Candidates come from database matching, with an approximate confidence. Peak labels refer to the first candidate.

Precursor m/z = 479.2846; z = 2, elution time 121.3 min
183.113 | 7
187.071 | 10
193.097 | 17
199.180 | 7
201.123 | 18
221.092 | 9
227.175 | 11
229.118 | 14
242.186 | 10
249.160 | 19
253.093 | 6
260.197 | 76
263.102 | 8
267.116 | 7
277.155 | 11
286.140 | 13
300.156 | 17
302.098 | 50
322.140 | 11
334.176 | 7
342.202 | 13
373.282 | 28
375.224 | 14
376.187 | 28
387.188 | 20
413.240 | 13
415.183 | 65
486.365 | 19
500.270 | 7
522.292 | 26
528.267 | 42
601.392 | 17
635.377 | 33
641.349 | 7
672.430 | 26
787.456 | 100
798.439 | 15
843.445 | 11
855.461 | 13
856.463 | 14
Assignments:
y2-H2O	242.186
y2	260.197
b3	286.140
internal LDA	300.156
internal DAD	302.098
internal DIL	342.202
y3	373.282
internal ADIL	413.240
internal LDAD	415.183
y4	486.365
y5	601.392
y6	672.430
y7	787.456
Top hit: GLDADILLK, 99%
PTMs: none
Precursor error: +0.4 ppm
Matched intensity: 53%
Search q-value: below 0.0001
Protein: cysteine synthase (cysK, Q8KEI9)
Protein positions: 25-33
Species: Chlorobaculum tepidum
Precursor neutral mass: 956.555 Da
Order taken from the database: G1-L2, L8-K9
Further peaks fit a co-eluting peptide: TGYLFDLK (2+), giving b3 322.140, y3 375.224, y4 522.292, y5 635.377, y6 798.439, y7 855.461

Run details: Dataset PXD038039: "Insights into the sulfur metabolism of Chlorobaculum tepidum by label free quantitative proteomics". Organism: Chlorobaculum tepidum TLS. Sample details: material: whole cell lysate; time: 40 hours post incubation. Digest: trypsin. Fragmentation = HCD.